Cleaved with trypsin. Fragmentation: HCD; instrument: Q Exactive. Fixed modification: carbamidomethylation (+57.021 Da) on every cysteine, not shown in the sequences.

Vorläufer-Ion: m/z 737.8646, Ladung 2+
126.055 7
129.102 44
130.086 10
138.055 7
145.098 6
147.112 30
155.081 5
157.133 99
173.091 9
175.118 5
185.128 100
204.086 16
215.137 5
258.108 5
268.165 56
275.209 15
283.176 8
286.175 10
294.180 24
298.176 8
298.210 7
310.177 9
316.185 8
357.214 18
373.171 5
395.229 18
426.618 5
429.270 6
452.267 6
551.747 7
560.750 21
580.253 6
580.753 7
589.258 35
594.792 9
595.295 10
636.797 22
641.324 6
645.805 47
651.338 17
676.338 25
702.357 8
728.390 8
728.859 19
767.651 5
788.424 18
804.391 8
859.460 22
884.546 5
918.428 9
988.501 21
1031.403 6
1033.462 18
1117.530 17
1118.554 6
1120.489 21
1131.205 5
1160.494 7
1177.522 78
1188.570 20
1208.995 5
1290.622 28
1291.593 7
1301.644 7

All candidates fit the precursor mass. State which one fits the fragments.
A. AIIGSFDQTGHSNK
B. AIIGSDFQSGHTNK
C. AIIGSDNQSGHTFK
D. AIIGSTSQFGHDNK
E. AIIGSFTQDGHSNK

Answer: C, AIIGSDNQSGHTFK.

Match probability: 0.99
Peak identities:
147.112: y1+
294.180: y2+
395.229: y3+
676.338: y6+
804.391: y7+
918.428: y8+
1033.462: y9+
1120.489: y10+
560.750: y10++
1177.522: y11+
589.258: y11++
1290.622: y12+
645.805: y12++
702.357: y13++
185.128: b2+
298.210: b3+
129.102: y1-H2O+
130.086: y1-NH3+
551.747: y10-H2O++
1160.494: y11-NH3+
580.253: y11-H2O++
580.753: y11-NH3++
636.797: y12-H2O++
157.133: a2+
728.859: prec-H2O++
373.171: IGSD internal